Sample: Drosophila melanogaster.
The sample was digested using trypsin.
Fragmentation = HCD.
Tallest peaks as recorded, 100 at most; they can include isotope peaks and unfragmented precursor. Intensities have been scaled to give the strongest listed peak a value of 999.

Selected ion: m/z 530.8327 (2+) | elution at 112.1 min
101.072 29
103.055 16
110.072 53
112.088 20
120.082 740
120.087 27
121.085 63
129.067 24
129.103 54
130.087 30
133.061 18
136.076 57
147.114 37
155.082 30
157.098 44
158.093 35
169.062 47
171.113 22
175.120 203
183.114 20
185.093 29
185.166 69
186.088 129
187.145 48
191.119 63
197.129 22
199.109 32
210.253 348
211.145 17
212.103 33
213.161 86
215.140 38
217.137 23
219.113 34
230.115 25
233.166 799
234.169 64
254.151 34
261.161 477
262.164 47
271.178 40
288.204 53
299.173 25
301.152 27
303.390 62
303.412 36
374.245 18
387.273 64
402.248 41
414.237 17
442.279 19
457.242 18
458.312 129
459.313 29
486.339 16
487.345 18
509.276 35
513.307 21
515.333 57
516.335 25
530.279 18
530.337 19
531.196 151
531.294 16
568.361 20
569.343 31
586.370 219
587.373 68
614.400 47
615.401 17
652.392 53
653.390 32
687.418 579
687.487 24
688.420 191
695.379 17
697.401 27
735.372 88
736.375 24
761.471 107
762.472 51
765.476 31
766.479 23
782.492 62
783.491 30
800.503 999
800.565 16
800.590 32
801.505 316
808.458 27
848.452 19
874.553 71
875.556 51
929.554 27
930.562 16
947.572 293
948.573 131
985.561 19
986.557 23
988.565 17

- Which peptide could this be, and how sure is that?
  IFLTQAVLR
Certainty: very strong

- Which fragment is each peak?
  y1 = 175.120; y2 = 288.204; y3 = 387.273; y4 = 458.312; y5 = 586.370; y6 = 687.418; y7 = 800.503; y8 = 947.572; b2 = 261.161; b3 = 374.245; y1-NH3 = 158.093; y2-NH3 = 271.178; y5-NH3 = 569.343; y7-H2O = 782.492; y8-H2O = 929.554; a2 = 233.166; internal AV = 171.113; internal VL-CO = 185.166; internal LT-CO = 187.145; internal LT-H2O = 197.129; internal TQ-H2O = 212.103; internal VL = 213.161; internal LT = 215.140; internal TQ = 230.115; internal QAV = 299.173; internal TQA = 301.152; internal LTQA = 414.237; immonium Q = 101.072; immonium R-NH3 = 112.088; immonium F = 120.082; immonium F iso1 = 121.085; a2 iso1 = 234.169; b2 iso1 = 262.164; y4 iso1 = 459.313; y5 iso1 = 587.373; y6 iso1 = 688.420; y7-H2O iso1 = 783.491; y7 iso1 = 801.505; y8-H2O iso1 = 930.562; y8 iso1 = 948.573

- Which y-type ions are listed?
  y1, y2, y3, y4, y5, y6, y7 and y8.